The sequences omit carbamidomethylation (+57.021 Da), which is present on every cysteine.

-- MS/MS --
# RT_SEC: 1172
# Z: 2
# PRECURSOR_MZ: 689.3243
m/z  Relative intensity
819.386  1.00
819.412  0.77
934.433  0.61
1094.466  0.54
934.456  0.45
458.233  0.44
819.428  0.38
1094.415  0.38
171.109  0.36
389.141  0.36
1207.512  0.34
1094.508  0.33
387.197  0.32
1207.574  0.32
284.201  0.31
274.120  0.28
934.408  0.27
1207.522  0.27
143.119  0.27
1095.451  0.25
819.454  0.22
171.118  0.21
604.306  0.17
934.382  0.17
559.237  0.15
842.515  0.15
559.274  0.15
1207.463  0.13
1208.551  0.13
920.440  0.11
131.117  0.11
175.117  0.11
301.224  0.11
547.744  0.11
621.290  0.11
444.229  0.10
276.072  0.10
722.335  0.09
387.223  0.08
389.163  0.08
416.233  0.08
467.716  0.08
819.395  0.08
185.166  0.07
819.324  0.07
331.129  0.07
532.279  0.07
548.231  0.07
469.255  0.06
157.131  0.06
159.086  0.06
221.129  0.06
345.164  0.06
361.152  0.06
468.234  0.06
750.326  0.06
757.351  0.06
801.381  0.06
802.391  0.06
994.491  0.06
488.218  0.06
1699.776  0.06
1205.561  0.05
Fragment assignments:
  143.119 a2+
  171.109 b2+
  175.117 y1+
  284.201 b3+
  387.197 y3+
  416.233 a4+
  444.229 b4+
  458.233 y4+
  467.716 y8++
  488.218 int. VICD
  621.290 y5+
  722.335 y6+
  757.351 b7+
  801.381 y7-H2O+
  802.391 y7-H2O+ 13C
  819.395 y7+
  934.433 y8+
  1094.466 y9+
  1207.522 y10+
Likeliest peptide: AVICDPTYAPDR (prob. 99%)
Elemental formula: C59H92N16O20S; Calculated monoisotopic mass: 1376.6395 Da; Precursor mass error: -3.9 ppm; Matched intensity: 33%; Backbone bonds with an ion: 9 of 11; Measured neutral mass: 1376.634 Da; Order taken from the database: A1-V2, P10-D11

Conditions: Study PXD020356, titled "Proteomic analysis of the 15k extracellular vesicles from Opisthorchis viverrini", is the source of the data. Source species: Opisthorchis viverrini. The study characterises the proteome of the larger extracellular vesicles (microvesicles pelleting at 15,000 g) released by the liver fluke Opisthorchis viverrini. Vesicles were split into surface-exposed peptides, luminal cargo and membrane-associated proteins, and each fraction was analysed by LC-MS/MS. Recorded for this sample: material: extracellular vesicles pelleting at 15,000 g (microvesicles); extract: EV cargo (luminal) proteins. Digested with trypsin. MS/MS acquired on TripleTOF 6600.